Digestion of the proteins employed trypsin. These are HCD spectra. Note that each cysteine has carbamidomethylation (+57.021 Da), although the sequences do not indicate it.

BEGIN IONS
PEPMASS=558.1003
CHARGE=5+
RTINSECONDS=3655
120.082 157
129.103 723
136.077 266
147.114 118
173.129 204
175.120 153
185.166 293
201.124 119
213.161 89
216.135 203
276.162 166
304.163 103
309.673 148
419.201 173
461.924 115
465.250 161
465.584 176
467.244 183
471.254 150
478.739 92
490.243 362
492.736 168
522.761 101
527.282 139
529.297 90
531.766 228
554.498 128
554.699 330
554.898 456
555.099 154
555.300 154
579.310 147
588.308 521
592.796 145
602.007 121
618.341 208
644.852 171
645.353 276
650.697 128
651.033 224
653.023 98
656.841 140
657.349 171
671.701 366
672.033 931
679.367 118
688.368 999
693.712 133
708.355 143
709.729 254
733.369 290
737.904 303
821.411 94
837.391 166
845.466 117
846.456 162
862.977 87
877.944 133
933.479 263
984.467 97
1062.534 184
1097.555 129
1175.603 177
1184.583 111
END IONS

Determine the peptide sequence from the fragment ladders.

For precursor m/z 558.1003 and charge 5+: neutral mass 2785.465 Da.

Stepping through the y ions from the C-terminus, beginning from water plus a proton (19.018):
y1 175.120: +156.102 = R
y2 304.163: +129.043 = E
y3 490.243: +186.080 = W
y4 618.341: +128.098 = K
y5 733.369: +115.028 = D
y6 846.456: +113.087 = L/I
y7 933.479: +87.023 = S
y8 1062.534: +129.055 = E
y9 1175.603: +113.069 = L/I
From: last y ion; to: whole peptide (MH+); difference: 1610.87 = residues not identified by this step

b fragments, read from the N-terminus, starting with one proton (1.007):
b ion 579.310: +578.303 = residues not identified by this step
b ion 708.355: +129.045 = E
b ion 837.391: +129.036 = E
b ion 984.467: +147.076 = F
b ion 1097.555: +113.088 = L/I
b ion 1184.583: +87.028 = S

Given the precursor mass, the b ion at 1184.583 and the y ion at 1175.603 break bonds that are 427.29 apart: residues not identified by this step

The steps fix (578.303 Da)EEFLS(427.29 Da)LESLDKWER, where a mass stands for residues that they leave open. Each L may be isoleucine.

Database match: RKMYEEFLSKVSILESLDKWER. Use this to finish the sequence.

The gap of 578.303 is RKMY, calculated 578.300.
The gap of 427.29 is KVSI, calculated 427.279.
Peptide mass: 2785.447 Da (calculated).

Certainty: 0.99
Fragment annotation:
120.082,Imm-F
136.077,Imm-Y
173.129,int. LS-28
175.120,y1
201.124,int. LS
216.135,int. SK
304.163,y2
309.673,y4^2+
419.201,b6^2+
467.244,y7^2+
471.254,b11^3+
490.243,y3
492.736,b7^2+
522.761,y8-18^2+
531.766,y8^2+
554.498,precursor-18^5+
554.699,precursor-17^5+
554.898,precursor-17^5+ isotope
555.099,precursor-17^5+ 2nd isotope
555.300,precursor-17^5+ 3rd isotope
579.310,b4
588.308,y9^2+
592.796,b9^2+
618.341,y4
644.852,y10^2+
650.697,y16^3+
651.033,y16^3+ isotope
656.841,b10^2+
679.367,y11-18^2+
688.368,y11^2+
693.712,y17^3+
708.355,b5
733.369,y5
737.904,y12^2+
837.391,b6
845.466,y14^2+
846.456,y6
862.977,b14^2+
933.479,y7
984.467,b7
1062.534,y8
1097.555,b8
1175.603,y9
1184.583,b9